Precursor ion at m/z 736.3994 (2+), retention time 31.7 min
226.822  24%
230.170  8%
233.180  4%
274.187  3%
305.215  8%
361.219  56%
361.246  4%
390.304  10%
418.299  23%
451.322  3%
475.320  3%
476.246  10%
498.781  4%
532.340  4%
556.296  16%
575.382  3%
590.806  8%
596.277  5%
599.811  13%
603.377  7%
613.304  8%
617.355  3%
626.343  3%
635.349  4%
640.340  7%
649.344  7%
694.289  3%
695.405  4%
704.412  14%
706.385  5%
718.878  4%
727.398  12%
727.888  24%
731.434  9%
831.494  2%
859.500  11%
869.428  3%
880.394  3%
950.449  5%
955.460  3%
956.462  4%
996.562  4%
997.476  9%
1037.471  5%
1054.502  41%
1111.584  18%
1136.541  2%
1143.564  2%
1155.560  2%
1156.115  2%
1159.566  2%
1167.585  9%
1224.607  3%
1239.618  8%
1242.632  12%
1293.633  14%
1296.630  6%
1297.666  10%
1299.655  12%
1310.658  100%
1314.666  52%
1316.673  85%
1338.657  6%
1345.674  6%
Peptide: [TMTpro]-LGGAQQHDSVR (confident, 99%)
PTMs: a TMTpro tag on the N-terminus; Formula: C55[13C]7H103N19[15N]2O20; Calculated mass: 1470.7864 Da; Share of listed intensity explained: 44%; Bonds covered: 10 of 10; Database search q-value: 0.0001; Order not fixed by the main ion series: none
What each peak is:
226.822  24% = ?
230.170  8% = ?
233.180  4% = ?
274.187  3% = y2
305.215  8% = whole tag
361.219  56% = y3
361.246  4% = ?
390.304  10% = a1
418.299  23% = b1
451.322  3% = ?
475.320  3% = b2
476.246  10% = y4
498.781  4% = b7++
532.340  4% = b3
556.296  16% = b8++
575.382  3% = a4
590.806  8% = b9-H2O++
596.277  5% = y5-NH3
599.811  13% = b9++
603.377  7% = b4
613.304  8% = y5
617.355  3% = ?
626.343  3% = ?
635.349  4% = ?
640.340  7% = b10-H2O++
649.344  7% = b10++
694.289  3% = ?
695.405  4% = ?
704.412  14% = ?
706.385  5% = ?
718.878  4% = ?
727.398  12% = parent-H2O++
727.888  24% = parent-NH3++
731.434  9% = b5
831.494  2% = ?
859.500  11% = b6
869.428  3% = y7
880.394  3% = ?
950.449  5% = ?
955.460  3% = ?
956.462  4% = ?
996.562  4% = b7
997.476  9% = y9
1037.471  5% = y10-NH3
1054.502  41% = y10
1111.584  18% = b8
1136.541  2% = ?
1143.564  2% = ?
1155.560  2% = ?
1156.115  2% = ?
1159.566  2% = ?
1167.585  9% = ?
1224.607  3% = ?
1239.618  8% = ?
1242.632  12% = ?
1293.633  14% = ?
1296.630  6% = ?
1297.666  10% = b10
1299.655  12% = ?
1310.658  100% = ?
1314.666  52% = ?
1316.673  85% = ?
1338.657  6% = ?
1345.674  6% = ?

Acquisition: Digested with trypsin. Acquisition instrument: Orbitrap Fusion Lumos.